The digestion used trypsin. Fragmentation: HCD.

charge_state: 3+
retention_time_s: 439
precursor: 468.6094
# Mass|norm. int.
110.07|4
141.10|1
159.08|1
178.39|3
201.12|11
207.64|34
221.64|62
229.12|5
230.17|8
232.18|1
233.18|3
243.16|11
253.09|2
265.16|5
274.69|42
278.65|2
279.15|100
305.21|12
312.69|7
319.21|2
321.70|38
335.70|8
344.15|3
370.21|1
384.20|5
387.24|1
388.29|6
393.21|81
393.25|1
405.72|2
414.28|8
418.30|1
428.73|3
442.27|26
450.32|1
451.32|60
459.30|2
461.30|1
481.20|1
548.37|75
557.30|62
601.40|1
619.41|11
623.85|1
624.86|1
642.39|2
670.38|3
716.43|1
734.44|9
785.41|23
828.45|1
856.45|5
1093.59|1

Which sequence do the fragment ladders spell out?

The 3+ precursor ion, m/z 468.6094, has neutral mass 1402.806 Da.

y ions in order from the C-terminus, measured from water plus a proton (19.018):
y1 451.32: +432.30 = K(+304.21)
y2 548.37: +97.05 = P
y3 619.41: +71.04 = A
y4 734.44: +115.03 = D
Whole peptide (MH+) minus the last y ion: 669.37 = a gap of unknown composition

Beginning at a proton (1.007), read the b ions from the N-terminus:
b1 442.27: +441.26 = H with the terminal +304.21
b2 557.30: +115.03 = D
b3 670.38: +113.08 = L/I
b4 785.41: +115.03 = D
b5 856.45: +71.04 = A
Last b -> MH+ - H2O (whole peptide): 529.35 = a gap (could be K(+304.21) + P, in either order)

The sequence assigned to this spectrum is (+304.21)-HDIDAPK(+304.21), and its computed mass is 1402.807 Da. Note that the steps do not separate L from I.

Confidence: 99%
Annotated peaks:
279.15 → b2++
393.21 → b4++
548.37 → y2+
557.30 → b2+
221.64 → b1++
451.32 → y1+
274.69 → y2++
442.27 → b1+
785.41 → b4+
305.21 → intact tag
201.12 → internal-DI-CO
619.41 → y3+
734.44 → y4+
414.28 → a1+
335.70 → b3++
229.12 → internal-DI
856.45 → b5+
384.20 → b4-H2O++
110.07 → imm. H
344.15 → internal-DID
428.73 → b5++
670.38 → b3+
642.39 → a3+
716.43 → y4-H2O+
828.45 → a5+
601.40 → y3-H2O+